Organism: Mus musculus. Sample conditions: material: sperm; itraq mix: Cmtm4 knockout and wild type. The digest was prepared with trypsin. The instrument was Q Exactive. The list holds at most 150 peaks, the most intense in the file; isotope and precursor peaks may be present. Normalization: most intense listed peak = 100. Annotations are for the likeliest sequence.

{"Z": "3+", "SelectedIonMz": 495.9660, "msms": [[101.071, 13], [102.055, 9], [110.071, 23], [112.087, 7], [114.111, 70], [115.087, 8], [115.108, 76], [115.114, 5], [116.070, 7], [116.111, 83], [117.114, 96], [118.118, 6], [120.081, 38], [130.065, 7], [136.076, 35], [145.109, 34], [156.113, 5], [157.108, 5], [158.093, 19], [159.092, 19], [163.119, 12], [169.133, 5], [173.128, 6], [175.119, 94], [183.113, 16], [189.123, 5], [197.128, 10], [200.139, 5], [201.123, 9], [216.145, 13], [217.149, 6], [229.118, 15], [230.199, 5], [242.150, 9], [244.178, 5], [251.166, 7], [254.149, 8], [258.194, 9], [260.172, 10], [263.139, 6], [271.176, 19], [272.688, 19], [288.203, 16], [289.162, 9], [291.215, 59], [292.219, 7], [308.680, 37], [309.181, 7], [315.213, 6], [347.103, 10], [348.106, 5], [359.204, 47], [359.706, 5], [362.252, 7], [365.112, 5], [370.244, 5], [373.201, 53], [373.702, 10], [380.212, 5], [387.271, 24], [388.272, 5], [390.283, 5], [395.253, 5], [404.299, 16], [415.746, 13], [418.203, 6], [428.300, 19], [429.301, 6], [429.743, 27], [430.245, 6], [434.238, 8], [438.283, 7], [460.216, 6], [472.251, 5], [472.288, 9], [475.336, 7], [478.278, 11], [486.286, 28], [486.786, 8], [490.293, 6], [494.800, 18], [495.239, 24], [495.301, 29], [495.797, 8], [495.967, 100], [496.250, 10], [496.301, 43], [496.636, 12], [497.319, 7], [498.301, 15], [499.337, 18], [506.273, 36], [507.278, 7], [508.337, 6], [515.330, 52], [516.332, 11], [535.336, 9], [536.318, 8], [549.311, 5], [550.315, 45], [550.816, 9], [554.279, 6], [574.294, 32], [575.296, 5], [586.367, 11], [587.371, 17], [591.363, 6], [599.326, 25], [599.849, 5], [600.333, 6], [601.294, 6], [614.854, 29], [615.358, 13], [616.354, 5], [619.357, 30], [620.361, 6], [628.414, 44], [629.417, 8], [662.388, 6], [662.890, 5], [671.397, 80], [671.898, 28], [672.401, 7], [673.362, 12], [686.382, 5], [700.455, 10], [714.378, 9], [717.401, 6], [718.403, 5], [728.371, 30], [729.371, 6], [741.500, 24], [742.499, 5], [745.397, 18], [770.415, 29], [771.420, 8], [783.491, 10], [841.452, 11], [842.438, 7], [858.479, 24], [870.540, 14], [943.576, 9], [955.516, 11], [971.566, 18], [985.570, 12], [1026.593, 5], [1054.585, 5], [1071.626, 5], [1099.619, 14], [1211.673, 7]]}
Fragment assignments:
m/z 175.119: y_1
m/z 288.203: y_2
m/z 387.271: y_3
m/z 515.330: y_4
m/z 628.414: y_5
m/z 741.500: y_6
m/z 870.540: y_7
m/z 985.570: y_8
m/z 614.854: y_10 2+
m/z 258.194: b_1
m/z 251.166: b_3 2+
m/z 308.680: b_4 2+
m/z 745.397: b_5
m/z 373.201: b_5 2+
m/z 858.479: b_6
m/z 429.743: b_6 2+
m/z 971.566: b_7
m/z 486.286: b_7 2+
m/z 1099.619: b_8
m/z 550.315: b_8 2+
m/z 599.849: b_9 2+
m/z 157.108: y_1-H2O
m/z 158.093: y_1-NH3
m/z 271.176: y_2-NH3
m/z 370.244: y_3-NH3
m/z 497.319: y_4-H2O
m/z 498.301: y_4-NH3
m/z 1211.673: y_10-NH3
m/z 599.326: b_4-NH3
m/z 728.371: b_5-NH3
m/z 841.452: b_6-NH3
m/z 230.199: a_1
m/z 717.401: a_5
m/z 1071.626: a_8
m/z 490.293: precursor-NH3 3+
m/z 495.967: precursor 3+
m/z 242.150: LQ internal
m/z 101.071: immonium Q
m/z 102.055: immonium E
m/z 112.087: immonium R-NH3
m/z 145.109: whole tag
m/z 114.111: reporter
m/z 115.108: reporter
m/z 115.114: reporter
m/z 116.111: reporter
m/z 117.114: reporter
m/z 118.118: reporter isotope
m/z 309.181: b_4 2+ isotope
m/z 373.702: b_5 2+ isotope
m/z 388.272: y_3 isotope
m/z 430.245: b_6 2+ isotope
m/z 486.786: b_7 2+ isotope
m/z 496.301: precursor 3+ isotope
m/z 496.636: precursor 3+ 2nd isotope
m/z 516.332: y_4 isotope
m/z 550.816: b_8 2+ isotope
m/z 600.333: b_4-NH3 isotope
m/z 615.358: y_10 2+ isotope
m/z 629.417: y_5 isotope
m/z 718.403: a_5 isotope
m/z 729.371: b_5-NH3 isotope
m/z 742.499: y_6 isotope
Peptide: (+144.10)-ISRDELLQVLR, probability 0.99
Molecular formula: C62[13C]3H116N19[15N]O19; Theoretical neutral mass: 1484.8797 Da; Error: -2.3 ppm; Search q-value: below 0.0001; Protein: Calcineurin B homologous protein 1 (Chp1, P61022); Protein positions: 130-140